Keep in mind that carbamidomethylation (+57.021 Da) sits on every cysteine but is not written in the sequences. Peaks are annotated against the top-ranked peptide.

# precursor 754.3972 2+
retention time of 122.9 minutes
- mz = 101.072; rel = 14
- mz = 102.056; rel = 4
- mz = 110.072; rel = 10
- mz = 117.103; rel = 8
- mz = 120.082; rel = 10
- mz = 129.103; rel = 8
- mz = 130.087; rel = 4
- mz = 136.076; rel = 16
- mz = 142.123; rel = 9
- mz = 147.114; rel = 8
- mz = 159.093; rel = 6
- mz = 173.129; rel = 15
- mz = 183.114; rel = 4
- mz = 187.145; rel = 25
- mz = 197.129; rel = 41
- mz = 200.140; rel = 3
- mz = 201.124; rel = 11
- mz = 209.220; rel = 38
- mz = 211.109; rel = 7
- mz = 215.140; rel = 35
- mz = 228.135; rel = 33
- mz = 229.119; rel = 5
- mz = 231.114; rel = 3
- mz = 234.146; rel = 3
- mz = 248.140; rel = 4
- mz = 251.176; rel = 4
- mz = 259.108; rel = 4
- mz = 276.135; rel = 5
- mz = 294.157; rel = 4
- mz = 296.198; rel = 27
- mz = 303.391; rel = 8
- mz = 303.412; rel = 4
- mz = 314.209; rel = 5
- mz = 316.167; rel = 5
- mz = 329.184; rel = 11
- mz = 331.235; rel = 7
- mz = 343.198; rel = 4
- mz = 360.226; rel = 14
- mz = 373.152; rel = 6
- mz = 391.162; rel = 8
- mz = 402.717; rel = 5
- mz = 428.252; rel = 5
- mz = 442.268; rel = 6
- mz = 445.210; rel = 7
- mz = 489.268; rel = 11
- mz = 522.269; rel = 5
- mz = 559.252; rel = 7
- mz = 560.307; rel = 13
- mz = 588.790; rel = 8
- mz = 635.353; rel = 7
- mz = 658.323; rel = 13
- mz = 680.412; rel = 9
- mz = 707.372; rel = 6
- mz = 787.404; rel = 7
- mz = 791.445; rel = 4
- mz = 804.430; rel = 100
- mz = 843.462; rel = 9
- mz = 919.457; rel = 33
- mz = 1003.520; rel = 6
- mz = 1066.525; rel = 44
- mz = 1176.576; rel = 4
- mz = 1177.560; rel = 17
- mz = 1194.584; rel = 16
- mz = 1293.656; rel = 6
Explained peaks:
101.072 Q immonium
102.056 E immonium
120.082 F immonium
129.103 y1-H2O
130.087 y1-NH3
147.114 y1
173.129 internal TV-CO
183.114 internal TV-H2O
187.145 a2
197.129 b2-H2O
200.140 internal VQ-CO
201.124 internal TV
215.140 b2
228.135 internal VQ
248.140 internal QF-CO
276.135 internal QF
296.198 b3-H2O
314.209 b3
316.167 internal PFA
329.184 internal TVQ
343.198 y3-NH3
360.226 y3
391.162 internal QFD
402.717 y7 2+
442.268 b4
445.210 internal PFAE
489.268 y4
559.252 internal PFAEN
560.307 y5
588.790 y10-H2O 2+
658.323 internal PFAENV
707.372 y6
787.404 y7-NH3
804.430 y7
919.457 y8
1066.525 y9
1176.576 y10-H2O
1177.560 y10-NH3
1194.584 y10
1293.656 y11
Best hit: ITVQFDPFAENVK (very high)
Modified residues: none
Calculated mass: 1506.7718 Da
Precursor mass error: +5.3 ppm
Matched intensity: 76%
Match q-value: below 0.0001
Measured neutral mass: 1506.780 Da

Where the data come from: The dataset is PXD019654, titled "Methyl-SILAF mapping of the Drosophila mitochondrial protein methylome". The sample was taken from Drosophila melanogaster. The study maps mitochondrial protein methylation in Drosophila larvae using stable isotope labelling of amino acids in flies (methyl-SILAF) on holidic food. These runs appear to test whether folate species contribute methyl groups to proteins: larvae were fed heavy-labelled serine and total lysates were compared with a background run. Peptides were produced with trypsin as the protease. The spectra were recorded with HCD fragmentation.